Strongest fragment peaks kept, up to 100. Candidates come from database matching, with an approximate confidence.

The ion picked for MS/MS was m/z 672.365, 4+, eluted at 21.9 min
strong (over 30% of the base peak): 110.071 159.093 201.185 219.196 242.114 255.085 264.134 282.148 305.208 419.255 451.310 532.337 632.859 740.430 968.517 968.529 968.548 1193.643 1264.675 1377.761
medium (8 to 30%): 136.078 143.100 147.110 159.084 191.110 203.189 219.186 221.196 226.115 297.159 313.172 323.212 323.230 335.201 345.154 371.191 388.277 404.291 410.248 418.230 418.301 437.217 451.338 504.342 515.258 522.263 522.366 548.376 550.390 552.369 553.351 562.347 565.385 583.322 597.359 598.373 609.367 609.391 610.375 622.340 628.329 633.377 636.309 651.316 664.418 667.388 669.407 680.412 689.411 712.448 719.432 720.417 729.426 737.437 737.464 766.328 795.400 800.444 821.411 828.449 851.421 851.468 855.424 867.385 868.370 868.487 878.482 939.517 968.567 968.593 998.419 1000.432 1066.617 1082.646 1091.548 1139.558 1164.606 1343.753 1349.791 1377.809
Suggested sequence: (itraq8)-NIHALDPQAIPTTAAMQSAK(itraq8) (0.99)
Formula: C103[13C]14H196N32[15N]2O35S
Residues whose order the peaks leave open: L5-D6, P7-Q8, P11-A14
Peak annotations:
y1 451.31
y2 522.37
y3 609.39
y4 737.44
y5 868.49
y6 939.52
b1 419.26
b2 532.34
b3 669.41
b3^2 335.20
b4 740.43
b6 968.55
b8 1193.64
b9 1264.68
b9^2 632.86
b10 1377.76
y4-H2O 719.43
y4-NH3 720.42
y5-NH3 851.47
a2 504.34
int(PTTA) 371.19
imm(H) 110.07
intact tag 305.21

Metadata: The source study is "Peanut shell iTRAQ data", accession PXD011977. This sample is of Arachis hypogaea origin. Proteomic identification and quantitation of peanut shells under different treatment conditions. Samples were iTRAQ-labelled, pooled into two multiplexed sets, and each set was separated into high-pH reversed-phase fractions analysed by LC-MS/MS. Sample conditions: run type: fraction series; material: shell; extract: high-pH reversed-phase peptide fraction; itraq channels: mixed treatment conditions. The sample was digested using trypsin. Spectra were acquired on TripleTOF 5600.